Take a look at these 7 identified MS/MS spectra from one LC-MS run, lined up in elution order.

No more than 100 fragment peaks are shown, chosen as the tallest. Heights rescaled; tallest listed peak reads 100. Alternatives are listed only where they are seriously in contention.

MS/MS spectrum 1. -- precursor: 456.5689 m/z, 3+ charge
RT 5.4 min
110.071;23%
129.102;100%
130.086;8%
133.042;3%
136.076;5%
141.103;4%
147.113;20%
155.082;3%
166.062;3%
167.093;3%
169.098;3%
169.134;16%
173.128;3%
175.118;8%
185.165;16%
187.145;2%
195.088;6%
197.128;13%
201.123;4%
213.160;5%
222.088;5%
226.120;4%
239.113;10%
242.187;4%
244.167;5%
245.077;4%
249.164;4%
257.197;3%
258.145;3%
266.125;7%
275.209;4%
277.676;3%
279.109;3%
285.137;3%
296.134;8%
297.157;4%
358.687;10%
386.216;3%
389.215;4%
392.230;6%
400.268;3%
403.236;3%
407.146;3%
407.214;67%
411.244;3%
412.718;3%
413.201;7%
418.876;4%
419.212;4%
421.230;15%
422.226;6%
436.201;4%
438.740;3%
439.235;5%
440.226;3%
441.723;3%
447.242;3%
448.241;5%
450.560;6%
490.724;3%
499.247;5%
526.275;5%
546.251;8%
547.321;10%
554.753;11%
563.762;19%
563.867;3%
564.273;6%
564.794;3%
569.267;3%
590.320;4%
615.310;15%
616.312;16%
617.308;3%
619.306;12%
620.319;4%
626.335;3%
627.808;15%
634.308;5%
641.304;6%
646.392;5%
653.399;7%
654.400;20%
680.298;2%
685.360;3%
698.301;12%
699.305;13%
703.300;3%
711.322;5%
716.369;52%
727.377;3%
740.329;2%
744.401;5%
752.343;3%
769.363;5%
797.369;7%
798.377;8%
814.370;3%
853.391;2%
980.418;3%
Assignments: y1 = 147.11; y3 = 389.22; y4 = 526.28; y5 = 641.30; y6 = 769.36; y7(2+) = 441.72; y8(2+) = 499.25; y9(2+) = 563.76; y10(2+) = 627.81; y10(3+) = 418.88; b2 = 242.19; y1-H2O = 129.10; y1-NH3 = 130.09; y2-NH3 = 258.15; y6-NH3 = 752.34; y8-NH3(2+) = 490.72; y9-H2O(2+) = 554.75; y10-NH3(2+) = 619.31; b7-H2O(2+) = 412.72; b7-NH3(2+) = 413.20; p-H2O(3+) = 450.56; immonium H = 110.07; y10(3+) M+1 = 419.21
Match: LKEDLQDHNQK
Assignment confidence: high
Intensity explained: 33%; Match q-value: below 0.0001; Residues whose order the peaks leave open: N9-Q10

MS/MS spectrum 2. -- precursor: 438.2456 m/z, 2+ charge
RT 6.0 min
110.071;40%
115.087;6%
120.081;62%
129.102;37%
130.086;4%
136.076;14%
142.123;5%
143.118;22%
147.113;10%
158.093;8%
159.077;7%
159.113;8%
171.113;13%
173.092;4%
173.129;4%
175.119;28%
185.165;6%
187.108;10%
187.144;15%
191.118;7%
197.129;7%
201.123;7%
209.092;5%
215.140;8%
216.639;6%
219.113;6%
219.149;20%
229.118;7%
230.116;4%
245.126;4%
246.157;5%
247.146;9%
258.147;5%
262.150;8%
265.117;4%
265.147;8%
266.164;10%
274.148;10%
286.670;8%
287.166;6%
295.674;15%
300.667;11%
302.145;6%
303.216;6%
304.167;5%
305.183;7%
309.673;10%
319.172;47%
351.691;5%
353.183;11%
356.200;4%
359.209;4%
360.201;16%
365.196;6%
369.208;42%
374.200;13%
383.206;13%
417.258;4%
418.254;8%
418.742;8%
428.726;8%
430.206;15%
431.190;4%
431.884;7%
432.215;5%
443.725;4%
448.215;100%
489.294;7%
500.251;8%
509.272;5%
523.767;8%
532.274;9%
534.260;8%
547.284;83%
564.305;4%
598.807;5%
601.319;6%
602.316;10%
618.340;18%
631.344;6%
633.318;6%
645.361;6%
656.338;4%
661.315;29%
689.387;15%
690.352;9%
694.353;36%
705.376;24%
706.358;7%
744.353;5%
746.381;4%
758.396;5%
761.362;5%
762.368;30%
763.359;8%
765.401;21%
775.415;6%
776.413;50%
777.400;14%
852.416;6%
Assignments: y1 = 147.11; y4 = 489.29; y5 = 618.34; y5(2+) = 309.67; y6 = 689.39; y7 = 776.41; b2 = 187.11; b3 = 258.15; b6 = 601.32; y1-H2O = 129.10; y1-NH3 = 130.09; y5-H2O(2+) = 300.67; y7-H2O = 758.40; a2 = 159.11
Match: VSAETIQK
Assignment confidence: fairly high
Intensity explained: 15%; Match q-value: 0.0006; Residues whose order the peaks leave open: T5-I6

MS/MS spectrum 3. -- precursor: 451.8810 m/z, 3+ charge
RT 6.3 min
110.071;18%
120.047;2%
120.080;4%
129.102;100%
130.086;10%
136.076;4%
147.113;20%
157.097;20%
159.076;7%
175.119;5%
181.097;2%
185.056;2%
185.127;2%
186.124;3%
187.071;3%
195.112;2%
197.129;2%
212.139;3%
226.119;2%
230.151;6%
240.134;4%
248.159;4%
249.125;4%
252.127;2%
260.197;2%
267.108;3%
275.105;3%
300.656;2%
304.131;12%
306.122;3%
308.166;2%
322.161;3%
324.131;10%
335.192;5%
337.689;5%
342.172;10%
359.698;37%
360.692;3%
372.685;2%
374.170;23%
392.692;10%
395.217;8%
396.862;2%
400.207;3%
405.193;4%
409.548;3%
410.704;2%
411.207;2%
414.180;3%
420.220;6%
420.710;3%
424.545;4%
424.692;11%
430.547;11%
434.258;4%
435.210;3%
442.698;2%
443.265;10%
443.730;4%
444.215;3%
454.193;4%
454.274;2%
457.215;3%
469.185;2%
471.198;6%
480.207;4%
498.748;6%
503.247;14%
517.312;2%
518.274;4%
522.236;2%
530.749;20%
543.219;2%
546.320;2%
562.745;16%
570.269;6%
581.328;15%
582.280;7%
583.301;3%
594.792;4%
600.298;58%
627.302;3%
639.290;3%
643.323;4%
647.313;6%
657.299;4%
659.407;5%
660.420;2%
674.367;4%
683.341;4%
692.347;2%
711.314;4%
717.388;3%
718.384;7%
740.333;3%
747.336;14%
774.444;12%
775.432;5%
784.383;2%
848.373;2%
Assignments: y1 = 175.12; y3 = 469.19; y4 = 582.28; y5 = 711.31; y6 = 848.37; y6(2+) = 424.69; y8(2+) = 562.75; b2 = 230.15; b5 = 643.32; b5(2+) = 322.16; y3-CH4SO = 405.19; y4-CH4SO = 518.27; y5-CH4SO = 647.31; y6-CH4SO(2+) = 392.69; y7-H2O(2+) = 480.21; y8-CH4SO(2+) = 530.75; b2-H2O = 212.14; p-CH4SO(3+) = 430.55; immonium H = 110.07; immonium F = 120.08
Match: TKFEHELM[Oxidation]M[Oxidation]R
Assignment confidence: fairly high
Intensity explained: 20%; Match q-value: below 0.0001; Residues whose order the peaks leave open: T1-K2, F3-E4
Probably co-isolated: DAHFVSTK, charge 2, m/z 452.73; its peaks: y1 = 147.11; b2 = 187.07; y2 = 248.16; b3 = 324.13; y3 = 335.19; y4 = 434.26; b4 = 471.20; b5 = 570.27; y5 = 581.33; b6 = 657.30; y6 = 718.38

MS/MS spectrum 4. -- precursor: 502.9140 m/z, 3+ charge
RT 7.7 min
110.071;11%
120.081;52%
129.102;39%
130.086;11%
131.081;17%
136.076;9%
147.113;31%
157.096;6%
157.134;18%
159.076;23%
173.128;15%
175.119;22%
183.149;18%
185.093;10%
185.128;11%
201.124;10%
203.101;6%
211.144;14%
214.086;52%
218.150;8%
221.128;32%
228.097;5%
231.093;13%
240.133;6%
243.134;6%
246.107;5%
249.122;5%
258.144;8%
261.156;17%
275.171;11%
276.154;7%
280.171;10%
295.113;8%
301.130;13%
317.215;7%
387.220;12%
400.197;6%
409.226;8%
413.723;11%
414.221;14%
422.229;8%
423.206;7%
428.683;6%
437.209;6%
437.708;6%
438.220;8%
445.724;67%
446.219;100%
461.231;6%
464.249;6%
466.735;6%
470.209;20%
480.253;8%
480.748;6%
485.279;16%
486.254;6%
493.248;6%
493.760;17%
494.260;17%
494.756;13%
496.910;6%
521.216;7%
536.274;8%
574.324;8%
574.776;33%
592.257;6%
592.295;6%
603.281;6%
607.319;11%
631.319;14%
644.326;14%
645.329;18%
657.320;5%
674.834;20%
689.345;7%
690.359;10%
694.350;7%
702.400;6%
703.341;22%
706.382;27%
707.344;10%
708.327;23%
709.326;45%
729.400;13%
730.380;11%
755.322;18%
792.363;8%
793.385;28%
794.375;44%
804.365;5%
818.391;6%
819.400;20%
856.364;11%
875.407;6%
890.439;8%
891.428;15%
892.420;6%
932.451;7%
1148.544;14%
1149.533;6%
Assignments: y1 = 147.11; y2 = 218.15; y4 = 461.23; y5 = 574.32; y7(2+) = 409.23; y8 = 932.45; y8(2+) = 466.74; y10 = 1148.54; y10(2+) = 574.78; y11(2+) = 631.32; y12(2+) = 674.83; y13(2+) = 703.34; b2 = 159.08; b3 = 246.11; b5 = 446.22; y1-H2O = 129.10; y1-NH3 = 130.09; y2-NH3 = 201.12; y13-H2O(2+) = 694.35; b3-H2O = 228.10; a2 = 131.08; p-H2O(3+) = 496.91; int. GSL-H2O = 240.13; int. GSL = 258.14; int. DKLE = 486.25
Match: TGSLSEDDKLENAK
Assignment confidence: high
Intensity explained: 29%; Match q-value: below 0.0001; Residues whose order the peaks leave open: D8-K9, E11-N12

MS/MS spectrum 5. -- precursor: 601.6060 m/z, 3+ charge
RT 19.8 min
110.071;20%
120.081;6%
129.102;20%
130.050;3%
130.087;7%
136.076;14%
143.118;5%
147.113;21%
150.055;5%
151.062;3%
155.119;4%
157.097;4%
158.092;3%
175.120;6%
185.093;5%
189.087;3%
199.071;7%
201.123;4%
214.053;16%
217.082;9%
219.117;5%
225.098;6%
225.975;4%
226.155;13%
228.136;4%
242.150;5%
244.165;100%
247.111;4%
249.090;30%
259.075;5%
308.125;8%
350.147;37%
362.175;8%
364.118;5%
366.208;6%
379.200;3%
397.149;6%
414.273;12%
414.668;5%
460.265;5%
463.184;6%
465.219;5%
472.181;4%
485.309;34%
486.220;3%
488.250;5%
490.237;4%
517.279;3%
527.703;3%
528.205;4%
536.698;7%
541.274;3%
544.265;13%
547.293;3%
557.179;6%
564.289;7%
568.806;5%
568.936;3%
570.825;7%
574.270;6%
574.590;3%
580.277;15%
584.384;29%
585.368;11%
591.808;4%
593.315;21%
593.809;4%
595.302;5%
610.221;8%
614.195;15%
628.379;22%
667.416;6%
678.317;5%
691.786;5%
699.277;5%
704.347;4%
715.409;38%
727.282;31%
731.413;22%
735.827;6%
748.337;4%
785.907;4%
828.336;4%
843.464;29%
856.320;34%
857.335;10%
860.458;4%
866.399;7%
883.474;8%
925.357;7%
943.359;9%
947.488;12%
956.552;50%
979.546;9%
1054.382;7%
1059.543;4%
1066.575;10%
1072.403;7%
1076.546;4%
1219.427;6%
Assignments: y1 = 147.11; y2 = 244.17; y4 = 414.27; y5 = 485.31; y6 = 584.38; y7 = 731.41; y7(2+) = 366.21; y8 = 860.46; y9 = 947.49; y10 = 1076.55; y11(2+) = 595.30; b4 = 397.15; b5 = 557.18; b6 = 614.20; b7 = 727.28; b8 = 856.32; b9 = 943.36; b9(2+) = 472.18; b10 = 1072.40; b10(2+) = 536.70; b11 = 1219.43; b11(2+) = 610.22; y1-H2O = 129.10; y1-NH3 = 130.09; y2-H2O = 226.16; y7-CH4SO = 667.42; b9-H2O = 925.36; b9-H2O(2+) = 463.18; b10-H2O = 1054.38; b10-H2O(2+) = 527.70; a8 = 828.34; p-CH4SO(3+) = 580.28; int. ES-CO = 189.09; int. ES-H2O = 199.07; int. ES = 217.08; int. M[Oxidation]V-CO = 219.12; int. VAG = 228.14; int. AGI = 242.15; int. M[Oxidation]V = 247.11; int. SEM[Oxidation] = 364.12; immonium H = 110.07; b10-H2O(2+) M+1 = 528.21
Match: GSDHC[Carbamidomethyl]GIESEM[Oxidation]VAGIPK
Assignment confidence: high
Intensity explained: 51%; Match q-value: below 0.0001; Residues whose order the peaks leave open: G1-H4, G14-I15

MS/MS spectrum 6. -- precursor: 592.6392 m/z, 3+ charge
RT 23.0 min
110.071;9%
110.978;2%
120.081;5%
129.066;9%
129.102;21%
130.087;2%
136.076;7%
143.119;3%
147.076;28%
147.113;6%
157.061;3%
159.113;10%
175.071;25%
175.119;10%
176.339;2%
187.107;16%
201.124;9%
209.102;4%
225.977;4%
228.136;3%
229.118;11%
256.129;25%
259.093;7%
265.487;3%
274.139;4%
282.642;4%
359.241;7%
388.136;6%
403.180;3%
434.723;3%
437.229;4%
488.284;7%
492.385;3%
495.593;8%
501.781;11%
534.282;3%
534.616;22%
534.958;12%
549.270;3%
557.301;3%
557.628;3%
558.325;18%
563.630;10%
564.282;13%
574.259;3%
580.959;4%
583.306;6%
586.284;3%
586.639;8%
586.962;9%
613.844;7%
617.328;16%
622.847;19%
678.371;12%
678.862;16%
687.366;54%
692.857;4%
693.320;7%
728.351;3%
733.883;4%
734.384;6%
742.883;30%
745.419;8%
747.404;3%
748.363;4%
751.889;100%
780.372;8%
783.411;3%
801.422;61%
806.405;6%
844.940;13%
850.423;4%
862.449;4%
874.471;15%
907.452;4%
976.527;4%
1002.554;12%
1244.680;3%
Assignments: y1 = 175.12; y3 = 359.24; y4 = 488.28; y5 = 617.33; y6 = 745.42; y7 = 874.47; y8 = 1002.55; y8(2+) = 501.78; y9(2+) = 558.33; y10 = 1244.68; y10(2+) = 622.85; y11(2+) = 687.37; y12(2+) = 751.89; y13(2+) = 801.42; y13(3+) = 534.62; y14(2+) = 844.94; y14(3+) = 563.63; b2 = 175.07; b3 = 274.14; b4 = 403.18; y10-H2O(2+) = 613.84; y11-H2O(2+) = 678.37; y11-NH3(2+) = 678.86; y12-H2O(2+) = 742.88; b2-H2O = 157.06; b3-H2O = 256.13; a2 = 147.08; p-H2O(3+) = 586.64; p-NH3(3+) = 586.96; int. SV-CO = 159.11; int. SV = 187.11; int. VE-CO = 201.12; int. VE = 229.12; int. EE = 259.09; int. EEE = 388.14
Match: SSVEEEIKEKEEAIR
Assignment confidence: high
Intensity explained: 74%; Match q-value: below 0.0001; Residues whose order the peaks leave open: A13-I14

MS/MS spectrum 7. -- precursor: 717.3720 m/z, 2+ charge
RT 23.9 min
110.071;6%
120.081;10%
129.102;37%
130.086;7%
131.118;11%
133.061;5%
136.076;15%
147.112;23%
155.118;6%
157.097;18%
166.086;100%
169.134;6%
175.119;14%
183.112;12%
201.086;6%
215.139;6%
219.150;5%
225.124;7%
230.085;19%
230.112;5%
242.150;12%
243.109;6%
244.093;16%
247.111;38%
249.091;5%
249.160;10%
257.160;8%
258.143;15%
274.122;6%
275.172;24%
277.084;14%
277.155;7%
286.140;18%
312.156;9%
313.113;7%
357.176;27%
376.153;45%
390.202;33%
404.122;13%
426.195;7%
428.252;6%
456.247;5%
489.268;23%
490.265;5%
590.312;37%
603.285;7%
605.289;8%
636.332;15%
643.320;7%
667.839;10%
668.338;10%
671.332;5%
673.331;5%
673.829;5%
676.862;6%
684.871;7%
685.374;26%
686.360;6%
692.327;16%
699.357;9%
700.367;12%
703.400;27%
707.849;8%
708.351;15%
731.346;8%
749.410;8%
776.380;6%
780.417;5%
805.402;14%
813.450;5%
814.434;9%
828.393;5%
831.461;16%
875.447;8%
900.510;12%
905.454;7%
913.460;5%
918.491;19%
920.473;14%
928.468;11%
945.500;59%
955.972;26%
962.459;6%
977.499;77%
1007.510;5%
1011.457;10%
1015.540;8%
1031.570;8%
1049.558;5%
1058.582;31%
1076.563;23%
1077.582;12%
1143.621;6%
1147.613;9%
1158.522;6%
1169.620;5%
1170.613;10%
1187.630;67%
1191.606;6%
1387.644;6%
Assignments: y1 = 147.11; y2 = 275.17; y3 = 390.20; y4 = 489.27; y5 = 590.31; y6 = 703.40; y7 = 831.46; y8 = 945.50; y9 = 1058.58; y10 = 1187.63; y11(2+) = 667.84; b2 = 247.11; b3 = 376.15; b5 = 603.29; b6 = 731.35; y1-H2O = 129.10; y1-NH3 = 130.09; y2-H2O = 257.16; y2-NH3 = 258.14; y6-NH3 = 686.36; y7-H2O = 813.45; y7-NH3 = 814.43; y8-NH3 = 928.47; y10-H2O = 1169.62; y10-NH3 = 1170.61; b2-CH4SO = 183.11; b3-CH4SO = 312.16; p-CH4SO(2+) = 685.37; p-H2O(2+) = 708.35; int. ELN = 357.18; y11(2+) M+1 = 668.34
Match: VM[Oxidation]ELNQLTVDQK
Assignment confidence: high
Intensity explained: 46%; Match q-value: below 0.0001; Residues whose order the peaks leave open: none

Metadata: Sample: Scophthalmus maximus. Protease for the digest: trypsin. Run on Q Exactive HF, fragmented with HCD.